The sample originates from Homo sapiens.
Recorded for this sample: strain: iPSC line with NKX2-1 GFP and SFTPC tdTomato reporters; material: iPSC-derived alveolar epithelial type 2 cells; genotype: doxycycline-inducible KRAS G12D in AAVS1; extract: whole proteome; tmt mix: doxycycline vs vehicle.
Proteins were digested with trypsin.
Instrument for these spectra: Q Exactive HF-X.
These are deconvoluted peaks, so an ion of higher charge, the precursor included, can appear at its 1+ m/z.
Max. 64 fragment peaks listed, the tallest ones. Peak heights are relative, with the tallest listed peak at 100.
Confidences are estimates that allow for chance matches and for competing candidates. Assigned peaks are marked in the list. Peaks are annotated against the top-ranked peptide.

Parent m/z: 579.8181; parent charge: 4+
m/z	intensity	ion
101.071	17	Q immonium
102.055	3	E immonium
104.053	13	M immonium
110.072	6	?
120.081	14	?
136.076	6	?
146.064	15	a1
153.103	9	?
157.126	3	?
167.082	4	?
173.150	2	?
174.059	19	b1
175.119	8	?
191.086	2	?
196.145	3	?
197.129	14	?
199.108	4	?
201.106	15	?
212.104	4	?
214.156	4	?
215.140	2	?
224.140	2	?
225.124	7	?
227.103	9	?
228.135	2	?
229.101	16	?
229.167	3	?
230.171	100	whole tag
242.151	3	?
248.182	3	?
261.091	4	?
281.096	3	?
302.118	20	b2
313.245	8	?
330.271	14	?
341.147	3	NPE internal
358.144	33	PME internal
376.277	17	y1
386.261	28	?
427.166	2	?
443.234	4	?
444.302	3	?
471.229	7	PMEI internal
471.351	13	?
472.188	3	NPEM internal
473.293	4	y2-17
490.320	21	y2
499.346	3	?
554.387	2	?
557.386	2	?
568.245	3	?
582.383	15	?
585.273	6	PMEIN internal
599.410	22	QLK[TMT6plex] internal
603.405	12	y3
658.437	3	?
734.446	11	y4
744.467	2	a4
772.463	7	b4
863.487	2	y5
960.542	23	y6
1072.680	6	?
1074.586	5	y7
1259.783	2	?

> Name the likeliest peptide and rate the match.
{"[Acetyl]-MQLK[TMT6plex]PMEINPEMLNK[TMT6plex]": "firm"}

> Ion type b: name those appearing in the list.
b1, b2 and b4.

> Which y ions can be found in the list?
y1, y2, y3, y4, y5, y6 and y7.